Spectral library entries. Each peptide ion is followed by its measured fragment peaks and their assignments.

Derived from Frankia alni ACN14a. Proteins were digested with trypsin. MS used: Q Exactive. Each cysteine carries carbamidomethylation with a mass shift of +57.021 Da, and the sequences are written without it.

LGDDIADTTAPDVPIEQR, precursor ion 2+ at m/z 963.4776
157.133	1.2% = internal-IA-CO
171.113	3.1% = b2
175.119	6.1% = y1
183.113	2.3%
185.129	2.7% = internal-IA
201.124	3.9% = internal-DI-CO
229.118	4.6% = internal-DI
239.175	1.2%
286.140	7.3% = b3
288.082	7.3% = internal-GDD
288.118	1.8% = internal-ADT
300.155	4.7% = internal-DIA
303.177	17.8% = y2
312.155	2.1% = internal-PDV
344.144	2.4% = internal-DDI
353.148	1.9%
354.200	1.2%
355.159	5.2%
356.143	2.0%
357.177	2.2%
359.118	1.5%
371.156	2.8%
373.171	7.5% = a4
383.151	4.8%
401.166	38.5% = b4
415.185	3.0% = internal-DDIA
424.183	1.4%
426.194	2.5%
427.182	5.3%
432.220	4.6% = y3
442.192	1.9%
444.208	2.6%
454.192	4.5%
460.206	1.6%
468.246	6.8% = internal-PIEQ
469.230	5.4%
472.204	11.9%
484.208	1.8%
486.256	20.7% = a5
496.237	2.3% = b5-H2O
498.221	1.4%
502.223	1.3%
512.272	1.4%
514.251	7.6% = b5
539.282	1.2%
540.270	3.9%
545.307	1.7% = y4
555.248	2.8%
557.292	4.6% = a6
567.280	2.6% = b6-H2O
569.216	2.2%
573.274	1.6%
581.256	1.3%
585.288	6.2% = b6
587.229	3.9%
597.284	1.5%
611.298	1.2%
625.332	5.2% = y5-NH3
642.357	59.9% = y5
654.310	1.9%
656.306	1.4%
668.326	2.4%
670.269	2.3%
672.315	1.2%
682.306	2.5% = b7-H2O
688.277	2.5%
700.314	6.4% = b7
712.320	1.3%
741.426	55.3% = y6
753.306	1.9%
771.331	2.9%
783.354	3.2% = b8-H2O
789.328	1.5%
801.365	2.3% = b8
824.347	1.5%
839.421	1.5% = y7-NH3
840.391	1.6%
842.353	3.3%
844.430	1.5%
856.454	4.2% = y7
860.355	1.6%
866.391	4.6%
884.402	4.6% = b9-H2O
902.417	2.2% = b9
919.422	1.2%
936.482	2.5% = y8-NH3
937.434	4.6%
953.506	100.0% = y8
955.489	9.5%
956.437	2.7%
973.445	2.6% = b10
1024.543	34.3% = y9
1125.590	29.1% = y10
1208.625	1.2% = y11-H2O
1226.638	28.1% = y11
1323.652	2.9% = y12-H2O
1341.667	27.1% = y12
1394.692	3.0% = y13-H2O
1412.703	37.7% = y13
1525.792	2.6% = y14
How sure: very high

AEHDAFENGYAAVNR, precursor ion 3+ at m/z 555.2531
115.087	5.0% = internal-AA-CO
120.081	29.2% = imm. F
129.102	52.2%
130.086	4.1%
136.076	82.1% = imm. Y
143.081	5.3% = internal-AA
143.118	5.2% = internal-AV-CO
145.096	2.1%
147.113	6.2%
155.081	1.9%
157.097	6.5%
157.133	5.0%
158.093	4.4% = y1-NH3
159.091	2.1%
169.133	2.0%
171.113	2.6% = internal-AV
172.071	5.9% = internal-NG
173.092	6.4% = a2
173.128	1.8%
175.119	30.9% = y1
185.092	4.5%
185.129	6.9%
187.070	1.7% = internal-DA
193.097	7.3%
199.108	1.9%
199.180	1.8%
200.103	5.8%
207.113	2.5%
214.119	2.1% = internal-VN
226.082	4.5%
227.103	2.4%
242.150	1.8% = internal-AAV
253.093	5.9% = internal-HD
255.109	2.6%
256.165	4.7%
271.142	1.9%
272.104	2.1%
272.135	13.9% = y2-NH3
274.186	2.2%
276.171	11.7%
283.103	2.1%
289.162	10.3% = y2
290.112	5.9%
322.145	7.9%
324.129	2.1% = internal-HDA
338.143	4.6% = b3
371.199	5.1%
375.238	4.6%
388.230	27.9% = y3
400.665	2.1% = b7++
401.144	7.4%
419.152	1.8%
442.238	2.6% = y4-NH3
453.169	10.7% = b4
459.267	58.7% = y4
460.189	1.8%
461.251	5.0%
481.258	2.3%
486.197	5.2% = b9++
488.235	7.2% = y9-H2O++
495.268	2.1%
512.284	1.8%
513.281	4.5% = y5-NH3
524.212	19.8% = b5
527.310	5.0%
530.305	100.0% = y5
536.210	2.6%
537.289	5.4%
538.273	5.0%
544.783	1.8%
545.218	5.9%
600.234	2.6%
633.307	2.1%
636.834	4.9%
637.337	6.2%
642.252	2.6%
643.282	7.8% = a6
644.276	2.8%
646.355	2.6%
646.854	11.2%
653.265	2.4% = b6-H2O
669.350	2.2%
671.279	19.9% = b6
675.345	2.3%
693.369	12.2% = y6
708.326	1.8%
730.374	5.0%
734.347	18.5%
742.397	2.1%
750.386	11.0% = y7
800.324	13.6% = b7
833.417	22.4%
838.401	4.7%
864.433	6.3% = y8
926.495	7.4%
953.380	2.7% = b9-H2O
954.362	1.8% = b9-NH3
971.384	18.9% = b9
1089.427	2.2%
1117.452	1.9%
How sure: very high

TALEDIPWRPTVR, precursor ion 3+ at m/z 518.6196
112.087	1.3% = imm. R-NH3
120.081	2.2%
127.087	2.2%
129.103	1.0%
136.076	2.8%
145.097	97.8% = a2
149.045	8.8%
155.082	1.4% = b2-H2O
157.134	8.5% = internal-AL-CO
158.093	1.3% = y1-NH3
159.092	1.2% = imm. W
167.056	14.3%
169.098	1.2%
171.149	1.2%
173.092	53.6% = b2
175.119	25.5% = y1
185.128	3.8% = internal-AL
199.180	1.2%
201.123	4.2% = internal-TV
215.139	9.0% = internal-LE-CO
223.063	2.6%
239.095	4.3%
241.155	2.4%
243.134	9.6% = internal-LE
245.077	4.9% = internal-ED
268.166	1.3% = b3-H2O
281.051	5.6%
286.177	3.5% = b3
299.062	55.0%
344.976	11.4%
358.112	1.0%
358.160	14.3% = internal-LED
359.029	8.5%
415.036	12.3%
423.217	1.3%
429.197	1.2% = internal-ALED
443.249	2.5%
447.750	14.2% = y7-NH3++
456.264	29.8% = y7++
472.288	9.7% = y4
503.800	1.2% = y8-H2O++
504.294	3.0% = y8-NH3++
505.276	2.4%
512.625	2.2%
512.806	96.8% = y8++
512.948	2.4% = p-NH3+++
561.810	1.1% = y9-NH3++
570.321	39.3% = y9++
572.349	3.3%
611.362	3.5% = y5-NH3
625.835	7.8% = y10-H2O++
634.841	55.9% = y10++
669.372	1.1%
673.865	1.3%
682.873	1.0% = y11-NH3++
691.383	100.0% = y11++
718.400	1.1%
726.901	19.1% = y12++
728.393	2.8%
797.440	3.1% = y6-NH3
812.464	2.7%
851.495	3.1%
894.497	18.5% = y7-NH3
911.514	2.4% = y7
1095.569	1.1%
1207.629	1.9%
How sure: very high

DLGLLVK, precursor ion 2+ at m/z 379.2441
70.066	2.9%
72.082	4.5% = imm. V
84.081	2.5% = imm. K-NH3
86.097	71.3% = imm. L/I
88.040	4.2% = a1
120.081	2.0%
129.103	5.9% = y1-H2O
130.087	3.8% = y1-NH3
141.102	3.3%
143.118	1.8% = internal-LG-CO
147.113	12.8% = y1
151.050	2.7%
156.101	2.4%
171.113	3.9% = internal-LG
175.119	8.5%
183.113	7.6%
185.165	2.2%
199.181	20.7% = internal-LL-CO
201.123	100.0% = a2
227.175	5.1% = internal-LL
228.172	2.7% = y2-H2O
229.119	7.5% = b2
239.176	2.9%
243.135	1.9%
246.181	13.7% = y2
271.177	2.0%
284.197	25.6% = internal-LGL
286.140	2.9% = b3
288.204	1.9%
326.724	2.3%
355.271	2.4%
359.265	5.9% = y3
361.726	1.9%
383.266	3.0% = internal-GLLV
401.287	5.6%
472.350	2.4% = y4
512.318	2.2%
513.305	1.0%
529.372	33.3% = y5
530.321	20.4%
531.331	6.3%
643.412	5.1%
How sure: very high

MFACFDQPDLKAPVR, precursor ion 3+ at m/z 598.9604
129.102	19.8%
130.065	7.5%
131.081	6.8%
132.081	8.0%
133.043	8.8% = imm. C(cam)
136.076	8.7%
157.134	9.6%
158.093	4.3% = y1-NH3
159.076	8.0%
159.092	7.0%
173.129	4.4%
175.119	37.9% = y1
183.150	7.5%
185.129	8.7%
186.087	5.3%
186.125	5.5% = y3++
191.118	10.7% = internal-FA-CO
197.129	4.5% = internal-PV
204.080	6.4% = internal-AC-CO
206.100	32.8%
211.143	4.3%
213.087	9.0% = internal-PD
215.048	6.0%
215.140	4.1%
219.112	5.3% = internal-FA
226.118	18.0% = internal-QP
228.134	4.1%
232.075	27.1% = internal-AC
244.093	4.2% = internal-DQ
251.122	100.0% = a2
263.101	6.4% = internal-FD
279.117	29.6% = b2
280.110	15.8% = internal-CF-CO
288.135	8.0%
288.202	4.1%
299.173	7.1%
308.106	8.0% = internal-CF
326.171	5.4% = internal-PDL
341.218	5.2%
342.232	8.8% = y6++
343.679	11.6%
350.152	11.3% = b3
371.240	26.0% = y3
379.144	9.8% = internal-FAC
383.210	4.5%
386.212	4.8%
391.161	6.4% = internal-FDQ
423.132	13.4% = internal-CFD
440.157	6.9%
442.278	34.2% = y4
446.257	6.7%
448.271	17.1% = y8++
454.263	5.0%
457.237	4.6%
460.251	10.8%
494.169	8.7% = internal-ACFD
503.296	18.1% = y9-H2O++
503.789	25.7% = y9-NH3++
511.273	11.2%
521.751	6.6%
545.328	8.9%
551.193	4.1% = internal-CFDQ
555.357	7.4%
568.354	4.7%
569.813	6.8% = y10++
570.386	15.9%
571.370	5.5%
582.311	20.1%
589.295	5.2%
622.224	4.0%
643.348	20.6% = y11++
671.419	4.7%
672.856	4.7%
683.458	23.2% = y6
686.348	61.9%
691.302	5.0%
691.883	15.8%
695.395	9.0%
701.378	6.1%
723.363	18.4% = y12++
742.466	7.2%
755.408	6.4%
758.884	19.9% = y13++
770.267	4.4%
784.438	4.4%
798.475	10.8% = y7
810.418	4.4%
817.389	22.9%
832.401	4.9%
832.924	6.1%
855.540	4.2%
867.449	12.1%
895.537	87.1% = y8
996.528	6.4%
1006.577	9.3% = y9-NH3
1023.604	13.1% = y9
1024.595	5.8%
1042.493	9.9%
1138.624	16.2% = y10
1285.694	12.2% = y11
How sure: very high

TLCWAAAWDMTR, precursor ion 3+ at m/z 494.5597
110.072	3.6%
112.087	2.4% = imm. R-NH3
115.087	3.9%
120.081	8.5%
130.065	61.8%
132.081	9.6%
133.043	19.3% = imm. C(cam)
136.076	2.9%
143.081	2.7%
143.118	7.8%
158.093	5.1% = y1-NH3
159.092	69.9% = imm. W
170.060	18.1%
171.113	2.6%
175.119	35.9% = y1
183.149	3.1%
185.165	4.9%
187.088	10.7%
187.144	51.1% = a2
199.181	100.0%
201.123	3.9%
211.144	3.4%
213.160	1.6%
215.139	14.0% = b2
215.243	1.9%
227.175	96.1%
230.129	7.1%
233.128	2.5%
251.150	2.3%
256.108	1.6%
257.161	4.6%
258.124	7.5%
258.158	2.8% = y2-H2O
259.141	8.5% = y2-NH3
261.124	4.4%
262.151	3.8%
267.655	16.6%
272.124	2.4%
274.124	4.5%
274.188	2.9%
276.167	8.9% = y2
285.088	5.1%
289.095	3.1%
294.138	2.1%
295.239	5.0%
302.117	4.7%
302.649	4.0%
319.122	13.5%
329.160	3.4% = internal-WAA
330.178	3.4%
340.260	27.2%
342.214	5.8%
343.199	1.6%
346.147	14.6% = y5-NH3++
347.116	11.1%
357.160	2.8% = b3-H2O
375.170	6.8% = b3
392.208	4.3%
399.210	3.8%
407.208	44.5% = y3
418.154	14.0% = internal-CWA
420.225	1.6%
437.250	3.7%
441.743	5.7%
460.202	3.0% = internal-LCW
466.277	2.8%
470.239	3.1%
489.190	4.1% = internal-CWAA
501.188	1.6%
505.209	3.8% = y4-NH3
508.299	3.5%
512.294	3.6%
517.280	10.5%
522.234	71.4% = y4
534.304	96.8%
541.291	1.6%
561.248	3.4% = b4
598.336	4.5%
604.281	2.2%
607.328	2.6%
611.364	4.6%
614.271	5.7% = b5-H2O
632.285	5.4% = b5
647.389	39.8%
685.303	6.5%
691.283	2.3% = y5-NH3
703.322	1.6% = b6
708.314	32.4% = y5
711.420	5.7%
721.410	2.6%
754.458	4.9%
760.472	93.7%
779.353	18.2% = y6
782.454	11.3%
783.415	14.4%
850.385	9.6% = y7
873.564	9.1%
882.483	9.5%
921.414	5.9%
931.548	2.7%
How sure: very high